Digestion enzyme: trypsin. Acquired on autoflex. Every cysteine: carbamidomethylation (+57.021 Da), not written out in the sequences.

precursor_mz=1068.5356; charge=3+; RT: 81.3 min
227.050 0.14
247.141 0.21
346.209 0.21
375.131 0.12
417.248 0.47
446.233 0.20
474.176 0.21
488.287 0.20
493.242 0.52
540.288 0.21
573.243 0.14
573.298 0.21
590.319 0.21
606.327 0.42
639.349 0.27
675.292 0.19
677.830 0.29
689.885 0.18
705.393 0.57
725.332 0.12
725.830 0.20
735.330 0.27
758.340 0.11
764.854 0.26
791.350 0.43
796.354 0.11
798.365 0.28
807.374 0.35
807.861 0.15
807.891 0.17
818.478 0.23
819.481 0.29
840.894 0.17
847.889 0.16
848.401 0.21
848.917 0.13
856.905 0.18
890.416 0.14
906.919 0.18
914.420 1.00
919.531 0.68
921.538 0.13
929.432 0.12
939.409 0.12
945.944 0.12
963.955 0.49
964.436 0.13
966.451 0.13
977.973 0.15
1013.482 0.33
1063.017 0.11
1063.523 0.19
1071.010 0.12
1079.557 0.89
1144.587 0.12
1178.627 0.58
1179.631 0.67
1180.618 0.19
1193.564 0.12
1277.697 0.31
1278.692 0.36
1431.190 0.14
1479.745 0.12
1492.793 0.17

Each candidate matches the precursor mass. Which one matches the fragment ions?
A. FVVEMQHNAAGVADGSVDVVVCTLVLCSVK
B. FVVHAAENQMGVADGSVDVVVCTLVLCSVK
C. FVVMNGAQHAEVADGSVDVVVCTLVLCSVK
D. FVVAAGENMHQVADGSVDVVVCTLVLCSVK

(D)

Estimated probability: 99%
Fragment annotation: 493.24 y4+, 606.33 y5+, 705.39 y6+, 818.48 y7+, 919.53 y8+, 1079.56 y9+, 540.29 y9++, 1178.63 y10+, 1277.70 y11+, 639.35 y11++, 247.14 b2+, 346.21 b3+, 417.25 b4+, 488.29 b5+, 677.83 b13++, 807.37 b16++, 856.91 b17++, 914.42 b18++, 963.96 b19++, 1013.48 b20++, 1063.02 b21++, 1193.56 b23++, 798.37 b16-H2O++, 847.89 b17-H2O++, 848.40 b17-NH3++, 375.13 ENM internal, 1063.52 b21++ isotope, 1179.63 y10+ isotope, 1278.69 y11+ isotope